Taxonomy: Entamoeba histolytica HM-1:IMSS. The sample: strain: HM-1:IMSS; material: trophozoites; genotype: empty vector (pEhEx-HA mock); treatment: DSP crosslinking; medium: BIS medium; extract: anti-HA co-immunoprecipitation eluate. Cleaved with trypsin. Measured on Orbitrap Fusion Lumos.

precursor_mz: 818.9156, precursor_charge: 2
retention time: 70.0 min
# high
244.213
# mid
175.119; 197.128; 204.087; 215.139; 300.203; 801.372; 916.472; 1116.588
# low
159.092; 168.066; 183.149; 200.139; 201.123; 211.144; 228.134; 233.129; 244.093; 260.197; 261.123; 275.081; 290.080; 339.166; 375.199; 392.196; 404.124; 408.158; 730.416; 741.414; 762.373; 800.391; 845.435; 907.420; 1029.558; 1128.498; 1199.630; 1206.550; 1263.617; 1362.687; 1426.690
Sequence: LPYM(+15.99)SLADIQNDIK (0.99)
Formula: C72H117N17O24S | Precursor mass error: -0.7 ppm | Share of listed intensity explained: 29% | Protein: Orn/Arg/Lys decarboxylase, putative (EHI_098380, C4LXC0) | Organism: Entamoeba histolytica | Neutral mass: 1635.817 Da | Order not fixed by the main ion series: I9-D12, I13-K14
Peaks accounted for:
183.149 → a2
211.144 → b2
260.197 → y2
408.158 → internal PYM(+15.99)
730.416 → y6
762.373 → y13^2
845.435 → y7
907.420 → b8
916.472 → y8
1029.558 → y9
1116.588 → y10
1199.630 → y11-CH4SO
1263.617 → y11
1362.687 → y12-CH4SO
1426.690 → y12